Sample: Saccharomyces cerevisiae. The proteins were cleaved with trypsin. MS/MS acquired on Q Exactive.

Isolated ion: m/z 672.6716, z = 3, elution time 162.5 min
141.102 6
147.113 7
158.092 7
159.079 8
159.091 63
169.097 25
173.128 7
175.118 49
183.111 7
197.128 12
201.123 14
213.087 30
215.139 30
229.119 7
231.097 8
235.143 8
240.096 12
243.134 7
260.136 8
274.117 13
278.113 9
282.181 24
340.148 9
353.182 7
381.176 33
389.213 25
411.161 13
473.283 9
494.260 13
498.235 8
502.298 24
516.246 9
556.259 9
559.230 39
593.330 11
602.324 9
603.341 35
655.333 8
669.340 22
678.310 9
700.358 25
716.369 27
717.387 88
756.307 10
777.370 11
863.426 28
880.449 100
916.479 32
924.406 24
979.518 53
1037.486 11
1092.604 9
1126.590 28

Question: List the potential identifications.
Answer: ELDWPDPALVYNTIVDR
Estimated confidence: near certain
Also possible: none

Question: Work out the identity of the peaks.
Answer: 880.449: y7, 717.387: y6, 159.091: immonium W, 979.518: y8, 175.118: y1, 603.341: y5, 381.176: int. PDPA, 215.139: a2, 213.087: int. PD, 863.426: y7-17, 389.213: y3, 169.097: int. PA, 700.358: y6-17, 924.406: b8, 282.181: int. PAL, 502.298: y4, 201.123: int. LD-28, 494.260: int. PDPAL, 1037.486: b9, 593.330: int. PDPALV, 1092.604: y9, 340.148: b3-18, 278.113: int. YN, 158.092: y1-17, 229.119: int. LD, 243.134: b2, 141.102: int. PA-28

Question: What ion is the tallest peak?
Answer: mz=880.449; ion=y7; description=the last 7 residues (YNTIVDR), charge 1+

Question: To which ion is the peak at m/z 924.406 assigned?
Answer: The ion at m/z 924.406 is b8, corresponding to the first 8 residues (ELDWPDPA), charge 1+.

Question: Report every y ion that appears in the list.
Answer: y1, y3, y4, y5, y6, y7, y8 and y9.

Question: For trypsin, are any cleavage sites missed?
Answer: No missed cleavages.